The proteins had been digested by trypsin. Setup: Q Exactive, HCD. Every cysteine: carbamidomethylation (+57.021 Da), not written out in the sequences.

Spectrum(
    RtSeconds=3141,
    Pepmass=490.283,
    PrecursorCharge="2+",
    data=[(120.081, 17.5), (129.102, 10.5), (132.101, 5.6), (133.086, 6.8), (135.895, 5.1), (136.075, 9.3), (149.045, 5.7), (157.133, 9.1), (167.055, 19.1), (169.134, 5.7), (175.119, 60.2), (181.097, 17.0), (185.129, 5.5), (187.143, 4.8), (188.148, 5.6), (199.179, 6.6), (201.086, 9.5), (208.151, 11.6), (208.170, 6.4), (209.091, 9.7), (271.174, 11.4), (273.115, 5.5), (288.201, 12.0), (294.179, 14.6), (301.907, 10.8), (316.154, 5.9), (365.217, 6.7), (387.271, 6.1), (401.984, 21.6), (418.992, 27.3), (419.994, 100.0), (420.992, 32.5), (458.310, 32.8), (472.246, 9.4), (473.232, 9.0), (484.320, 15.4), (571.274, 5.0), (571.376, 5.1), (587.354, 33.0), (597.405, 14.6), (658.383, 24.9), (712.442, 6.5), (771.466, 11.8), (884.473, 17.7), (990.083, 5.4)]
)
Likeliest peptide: [Gln->pyro-Glu]-QPLAEAVLR
Match probability: 99%
Chemical formula: C44H74N12O13
Explained intensity: 35%
Measured neutral mass: 978.551 Da
Residues whose order the peaks leave open: Q1-P2
Interpreted peaks:
175.119,y1
288.201,y2
387.271,y3
458.310,y4
587.354,y5
294.179,y5++
658.383,y6
771.466,y7
209.091,b2
271.174,y2-NH3
181.097,a2